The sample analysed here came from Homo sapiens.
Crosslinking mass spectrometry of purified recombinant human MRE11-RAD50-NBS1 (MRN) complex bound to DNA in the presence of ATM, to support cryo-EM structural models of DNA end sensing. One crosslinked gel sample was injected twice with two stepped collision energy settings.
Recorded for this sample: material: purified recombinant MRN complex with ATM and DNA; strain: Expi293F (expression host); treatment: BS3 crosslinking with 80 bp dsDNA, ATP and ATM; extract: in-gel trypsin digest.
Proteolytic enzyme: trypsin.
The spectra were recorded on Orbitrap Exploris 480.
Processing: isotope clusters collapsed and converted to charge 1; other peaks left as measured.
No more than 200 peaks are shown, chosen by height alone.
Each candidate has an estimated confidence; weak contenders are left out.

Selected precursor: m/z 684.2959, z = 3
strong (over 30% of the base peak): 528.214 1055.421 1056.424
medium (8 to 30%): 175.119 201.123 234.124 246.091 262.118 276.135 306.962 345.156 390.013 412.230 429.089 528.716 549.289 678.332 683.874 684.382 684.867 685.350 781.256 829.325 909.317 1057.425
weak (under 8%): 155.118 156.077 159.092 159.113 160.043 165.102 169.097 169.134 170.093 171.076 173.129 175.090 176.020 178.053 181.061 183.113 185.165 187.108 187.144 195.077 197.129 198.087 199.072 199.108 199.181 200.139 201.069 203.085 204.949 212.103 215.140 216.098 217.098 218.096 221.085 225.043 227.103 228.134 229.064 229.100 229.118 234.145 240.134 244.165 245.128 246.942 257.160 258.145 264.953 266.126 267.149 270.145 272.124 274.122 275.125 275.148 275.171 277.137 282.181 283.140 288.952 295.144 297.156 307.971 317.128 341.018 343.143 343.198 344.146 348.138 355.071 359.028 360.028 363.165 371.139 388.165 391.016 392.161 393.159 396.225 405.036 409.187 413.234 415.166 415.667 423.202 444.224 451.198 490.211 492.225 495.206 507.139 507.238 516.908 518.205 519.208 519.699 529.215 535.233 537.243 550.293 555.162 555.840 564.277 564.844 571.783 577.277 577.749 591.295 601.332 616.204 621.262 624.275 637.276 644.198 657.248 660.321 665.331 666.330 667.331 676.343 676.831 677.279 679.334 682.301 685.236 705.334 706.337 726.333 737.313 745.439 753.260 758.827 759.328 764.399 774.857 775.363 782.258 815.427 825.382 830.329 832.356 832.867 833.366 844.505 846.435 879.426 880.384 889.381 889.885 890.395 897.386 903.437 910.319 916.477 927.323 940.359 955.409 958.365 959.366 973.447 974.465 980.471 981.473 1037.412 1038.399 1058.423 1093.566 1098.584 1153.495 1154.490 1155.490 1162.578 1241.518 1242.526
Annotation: 275.171 [y2] | 412.230 [y3] | 549.289 [y4] | 275.148 [y4++] | 678.332 [y5] | 829.325 [y6] | 415.166 [y6++] | 958.365 [y7] | 1055.421 [y8] | 528.214 [y8++] | 1154.490 [y9] | 577.749 [y9++] | 1241.518 [y10] | 621.262 [y10++] | 758.827 [y12++] | 832.356 [y13++] | 889.381 [y14++] | 274.122 [b3] | 388.165 [b4] | 535.233 [b5] | 682.301 [b6] | 897.386 [b8] | 257.160 [y2-H2O] | 258.145 [y2-NH3] | 660.321 [y5-H2O] | 940.359 [y7-H2O] | 1037.412 [y8-H2O] | 1038.399 [y8-NH3] | 519.208 [y8-H2O++] | 519.699 [y8-NH3++] | 880.384 [y14-H2O++] | 371.139 [b4-NH3] | 518.205 [b5-NH3] | 507.238 [a5] | 159.113 [internal SV-CO] | 169.097 [internal SV-H2O] | 169.134 [internal VP-CO] | 175.090 [internal AM-CO] | 187.108 [internal SV] | 197.129 [internal VP] | 198.087 [internal QS-H2O] | 199.108 [internal PE-CO] | 203.085 [internal AM] | 216.098 [internal QS] | 218.096 [internal MN-CO] | 227.103 [internal PE] | 234.124 [internal NF-CO] | 246.091 [internal MN] | 262.118 [internal NF] | 266.126 [internal HQ] | 267.149 [internal FF-CO] | 275.125 [internal HH] | 276.135 [internal FQ] | 295.144 [internal FF] | 317.128 [internal AMN] | 345.156 [internal FQS-H2O] | 363.165 [internal FQS] | 393.159 [internal MNF] | 409.187 [internal NFF] | 423.202 [internal FFQ] | 507.139 [internal PEC(+47.98)E] | 537.243 [internal NFFQ] | 555.162 [internal C(+47.98)EHH] | 644.198 [internal PEC(+47.98)EH] | 781.256 [internal PEC(+47.98)EHH] | 277.137 [internal FQ M+1] | 413.234 [y3 M+1] | 415.667 [y6++ M+1] | 528.716 [y8++ M+1] | 529.215 [y8++ M+2] | 550.293 [y4 M+1] | 679.334 [y5 M+1] | 759.328 [y12++ M+1] | 782.258 [internal PEC(+47.98)EHH M+1] | 830.329 [y6 M+1] | 889.885 [y14++ M+1] | 959.366 [y7 M+1] | 1056.424 [y8 M+1] | 1057.425 [y8 M+2] | 1058.423 [y8 M+3] | 1155.490 [y9 M+1] | 1242.526 [y10 M+1]
Sequences that fit:
- AAMNFFQSVPEC(+47.98)EHHQK (confidence 0.90)
PTMs: trioxidation on C12; Theoretical neutral mass: 2049.8673 Da; Intensity explained: 58%; Cleavages seen: 13 of 16; Precursor neutral mass: 2049.866 Da; Order not fixed by the main ion series: A1-M3, Q16-K17